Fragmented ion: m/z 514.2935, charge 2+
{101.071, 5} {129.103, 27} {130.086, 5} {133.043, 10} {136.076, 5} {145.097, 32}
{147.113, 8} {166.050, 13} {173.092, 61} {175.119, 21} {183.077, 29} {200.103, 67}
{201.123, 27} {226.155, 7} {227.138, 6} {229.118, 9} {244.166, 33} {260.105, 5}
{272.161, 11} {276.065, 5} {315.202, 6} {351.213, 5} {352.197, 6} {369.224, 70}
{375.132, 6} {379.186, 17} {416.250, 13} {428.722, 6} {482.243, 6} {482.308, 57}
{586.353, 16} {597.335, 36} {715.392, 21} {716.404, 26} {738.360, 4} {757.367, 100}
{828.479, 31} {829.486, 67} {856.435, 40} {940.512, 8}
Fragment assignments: 200.103 is b2; 244.166 is y2; 828.479 is y8; 183.077 is b2-NH3; 129.103 is y1-H2O; 715.392 is y7; 586.353 is y6; 416.250 is y4; 147.113 is y1; 226.155 is y2-H2O; 227.138 is y2-NH3; 315.202 is y3; 130.086 is y1-NH3; 101.071 is imm(Q)
Assignment: AQLEGITAPK (prob. 99%)
PTMs: none
Precursor mass error: +1.4 ppm
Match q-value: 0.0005
From protein: Putative inner dynein arm light chain, axonemal (Dnali1, Q9VGG6)
Stretches of unproven order: A1-Q2, G5-I6
Probable co-eluting peptide: TAVC[Carbamidomethyl]DIPPR, 2+, precursor 514.76. Ions: 173.092 is b2; 175.119 is y1; 272.161 is b3; 369.224 is y3; 482.308 is y4; 597.335 is y5; 757.367 is y6; 856.435 is y7

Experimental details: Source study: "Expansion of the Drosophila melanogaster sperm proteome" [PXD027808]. Species sampled: Drosophila melanogaster. Sample conditions: strain: w1118; material: sperm from seminal vesicles; time: 7 days old; medium: cornmeal medium. Protease: trypsin. MS instrument: Q Exactive.